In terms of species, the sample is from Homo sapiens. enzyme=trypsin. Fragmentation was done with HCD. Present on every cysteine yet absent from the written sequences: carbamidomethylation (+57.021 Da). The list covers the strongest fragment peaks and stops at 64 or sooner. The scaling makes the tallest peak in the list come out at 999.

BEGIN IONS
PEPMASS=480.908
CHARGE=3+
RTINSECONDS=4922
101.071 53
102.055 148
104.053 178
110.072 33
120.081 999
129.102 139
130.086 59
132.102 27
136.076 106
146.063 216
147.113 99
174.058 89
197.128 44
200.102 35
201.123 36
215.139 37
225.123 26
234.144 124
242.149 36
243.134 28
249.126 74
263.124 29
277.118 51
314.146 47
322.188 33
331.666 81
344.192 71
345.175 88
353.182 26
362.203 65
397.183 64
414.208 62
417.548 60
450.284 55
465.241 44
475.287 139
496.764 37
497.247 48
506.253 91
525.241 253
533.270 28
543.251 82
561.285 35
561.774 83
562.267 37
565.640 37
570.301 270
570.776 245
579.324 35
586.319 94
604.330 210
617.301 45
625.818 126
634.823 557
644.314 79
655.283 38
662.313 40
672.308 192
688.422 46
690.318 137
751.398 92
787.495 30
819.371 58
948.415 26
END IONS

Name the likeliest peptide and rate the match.
EERQFFEIQSK
ID confidence: 0.99

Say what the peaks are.
101.071: imm Q, 102.055: a1, 120.081: imm F, 129.102: y1-H2O, 130.086: y1-NH3, 147.113: y1, 215.139: internal EI-CO, 225.123: internal EI-H2O, 234.144: y2, 242.149: internal IQ, 243.134: internal EI, 263.124: b4-H2O(2+), 277.118: internal FE, 344.192: y3-H2O, 345.175: y3-NH3, 362.203: y3, 397.183: b3-H2O, 414.208: internal ERQ, 475.287: y4, 525.241: b4-H2O, 543.251: b4, 586.319: y5-H2O, 604.330: y5, 672.308: b5-H2O, 690.318: b5, 751.398: y6, 819.371: b6-H2O, 948.415: b7-H2O

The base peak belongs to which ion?
The ion at m/z 120.081 is imm F, corresponding to the immonium ion of phenylalanine.

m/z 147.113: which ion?
m/z 147.113 represents y1, namely the last residue (K), charge 1+.

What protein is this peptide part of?
Optineurin (OPTN, Q96CV9), residues 81 to 91.

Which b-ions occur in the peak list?
b4 and b5.